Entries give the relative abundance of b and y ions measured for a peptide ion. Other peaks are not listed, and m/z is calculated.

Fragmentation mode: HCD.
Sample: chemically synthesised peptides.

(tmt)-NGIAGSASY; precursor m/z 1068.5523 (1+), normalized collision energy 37
182.08  3.0 y1
269.11  5.0 y2
344.21  43.0 b1
401.23  100.0 b2
514.32  71.0 b3
585.36  35.0 b4
642.38  26.0 b5
729.41  31.0 b6
800.45  15.0 b7
887.48  10.0 b8

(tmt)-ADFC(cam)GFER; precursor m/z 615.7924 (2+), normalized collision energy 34
175.12  100.0 y1
301.21  18.0 b1
304.16  5.0 y2
416.23  72.0 b2
451.23  2.0 y3
508.25  7.0 y4
563.30  11.0 b3
668.28  4.0 y5
723.33  11.0 b4
780.35  28.0 b5
815.35  34.0 y6
927.42  13.0 b6
930.38  7.0 y7
1056.47  14.0 b7

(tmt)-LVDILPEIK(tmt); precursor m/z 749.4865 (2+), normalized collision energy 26
343.25  33.0 b1
376.28  25.0 y1
442.32  28.0 b2
489.36  23.0 y2
557.35  80.0 b3
618.40  2.0 y3
670.43  38.0 b4
715.46  100.0 y4
783.52  75.0 b5
828.54  27.0 y5
941.62  37.0 y6
1009.61  11.0 b7
1056.65  15.0 y7
1122.70  7.0 b8
1155.72  15.0 y8

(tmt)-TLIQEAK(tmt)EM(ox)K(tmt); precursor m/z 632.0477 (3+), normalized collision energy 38
331.22  100.0 b1
376.28  57.0 y1
444.30  94.0 b2
505.31  7.0 y4(2+)
523.31  11.0 y2
540.83  21.0 y5(2+)
557.39  69.0 b3
621.89  48.0 b7(2+)
652.35  9.0 y3
669.38  14.0 y7(2+)
685.44  33.0 b4
686.42  51.0 b8(2+)
725.92  8.0 y8(2+)
759.93  7.0 b9(2+)
782.46  7.0 y9(2+)
814.49  34.0 b5
885.52  15.0 b6
1518.86  6.0 b9

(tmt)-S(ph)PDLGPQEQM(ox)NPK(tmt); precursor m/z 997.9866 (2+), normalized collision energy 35
376.28  15.0 y1
397.17  60.0 b1
473.33  100.0 y2
587.37  19.0 y3
608.81  3.0 y8(2+)
609.25  36.0 b3
722.33  13.0 b4
734.41  4.0 y4
779.35  8.0 b5
799.91  2.0 y12(2+)
862.47  3.0 y5
991.51  3.0 y6
1004.47  1.0 b7
1133.51  2.0 b8
1216.62  3.0 y8
1261.57  1.0 b9
1273.64  5.0 y9
1386.72  4.0 y10
1598.80  4.0 y12

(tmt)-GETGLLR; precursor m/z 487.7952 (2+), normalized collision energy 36
175.12  90.0 y1
287.19  5.0 b1
288.20  6.0 y2
416.23  16.0 b2
458.31  7.0 y4
517.28  7.0 b3
559.36  24.0 y5
574.30  72.0 b4
687.39  100.0 b5
688.40  18.0 y6
800.47  28.0 b6

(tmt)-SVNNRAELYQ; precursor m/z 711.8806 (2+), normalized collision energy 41
147.08  64.8 y1
310.14  29.6 y2
317.20  56.3 b1
400.73  38.0 b5(2+)
416.27  36.6 b2
500.77  100.0 b7(2+)
530.31  52.1 b3
557.31  18.3 b8(2+)
638.85  25.3 b9(2+)
644.36  39.4 b4
800.46  16.9 b5
893.45  21.1 y7
1000.54  19.7 b7
1007.49  21.1 y8
1106.56  26.8 y9

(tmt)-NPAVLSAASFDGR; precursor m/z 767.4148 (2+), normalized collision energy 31
175.12  8.0 y1
232.14  100.0 y2
344.21  97.0 b1
347.17  2.0 y3
441.27  4.0 b2
494.24  1.0 y4
512.30  19.0 b3
581.27  3.0 y5
595.81  1.0 y12(2+)
611.37  29.0 b4
652.30  6.0 y6
723.34  7.0 y7
724.46  22.0 b5
810.37  18.0 y8
882.52  6.0 b7
923.46  23.0 y9
953.56  10.0 b8
1022.53  11.0 y10
1040.59  4.0 b9
1093.56  5.0 y11
1190.62  87.0 y12
1302.69  38.0 b11

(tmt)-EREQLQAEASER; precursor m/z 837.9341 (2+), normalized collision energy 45
175.12  100.0 y1
304.16  8.0 y2
359.21  18.0 b1
462.23  36.0 y4
507.28  35.0 b6(2+)
515.31  10.0 b2
542.80  11.0 b7(2+)
607.32  38.0 b8(2+)
644.36  17.0 b3
772.42  7.0 b4
790.37  12.0 y7
885.50  14.0 b5
1013.56  10.0 b6
1031.51  14.0 y9
1160.55  13.0 y10
1500.75  9.0 b11

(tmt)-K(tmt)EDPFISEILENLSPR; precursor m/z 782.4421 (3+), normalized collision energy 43
175.12  3.0 y1
272.17  6.0 y2
294.22  2.0 b1(2+)
358.74  7.0 b2(2+)
359.20  2.0 y3
416.25  100.0 b3(2+)
464.78  8.0 b4(2+)
472.29  2.0 y4
538.31  15.0 b5(2+)
586.33  8.0 y5
587.43  2.0 b1
594.86  6.0 b6(2+)
638.37  4.0 b7(2+)
702.89  9.0 b8(2+)
715.37  5.0 y6
759.43  3.0 b9(2+)
828.46  8.0 y7
831.50  8.0 b3
941.54  5.0 y8
1070.58  2.0 y9
1075.62  2.0 b5
1157.62  10.0 y10
1270.70  3.0 y11
1514.82  7.0 y13